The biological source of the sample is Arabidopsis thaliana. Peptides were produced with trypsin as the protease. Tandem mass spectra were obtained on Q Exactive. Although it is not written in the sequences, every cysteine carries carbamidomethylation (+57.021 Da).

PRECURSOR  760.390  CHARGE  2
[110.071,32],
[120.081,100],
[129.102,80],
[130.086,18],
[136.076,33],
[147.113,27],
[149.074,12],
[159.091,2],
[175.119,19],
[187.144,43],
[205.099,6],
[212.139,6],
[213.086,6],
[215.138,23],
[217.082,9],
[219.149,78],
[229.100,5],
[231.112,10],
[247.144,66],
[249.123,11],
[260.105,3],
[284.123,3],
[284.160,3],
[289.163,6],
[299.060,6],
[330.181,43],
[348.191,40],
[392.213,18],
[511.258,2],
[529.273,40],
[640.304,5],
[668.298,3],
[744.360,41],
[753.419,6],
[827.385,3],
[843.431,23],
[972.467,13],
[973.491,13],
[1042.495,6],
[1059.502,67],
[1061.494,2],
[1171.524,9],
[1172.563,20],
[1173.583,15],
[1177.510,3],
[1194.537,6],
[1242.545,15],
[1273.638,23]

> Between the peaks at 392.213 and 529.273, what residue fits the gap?
A difference of 137.060 is observed; it matches histidine (H), residue mass 137.059.

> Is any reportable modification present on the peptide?
No, none to report.

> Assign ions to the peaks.
m/z 147.113: y1 +K
m/z 392.213: y4 +SSA
m/z 529.273: y5 +H
m/z 744.360: y7 +SQ
m/z 843.431: y8 +V
m/z 972.467: y9 +E
m/z 1059.502: y10 +S
m/z 1273.638: y12 +TL
m/z 247.144: b2 +VF
m/z 348.191: b3 +T
m/z 129.102: y1-H2O
m/z 130.086: y1-NH3
m/z 511.258: y5-H2O
m/z 640.304: y6-NH3
m/z 330.181: b3-H2O
m/z 973.491: b9-H2O
m/z 219.149: a2
m/z 187.144: int. TL-CO
m/z 215.138: int. TL
m/z 217.082: int. SE
m/z 231.112: int. FT-H2O
m/z 249.123: int. FT
m/z 110.071: imm. H
m/z 120.081: imm. F

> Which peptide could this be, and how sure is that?
VFTLSEVSQHSSAK (prob. 0.99)

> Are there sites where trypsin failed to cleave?
The peptide contains none.

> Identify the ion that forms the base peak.
m/z 120.081 is identified as imm. F, representing the immonium ion of phenylalanine.

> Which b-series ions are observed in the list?
b2 and b3.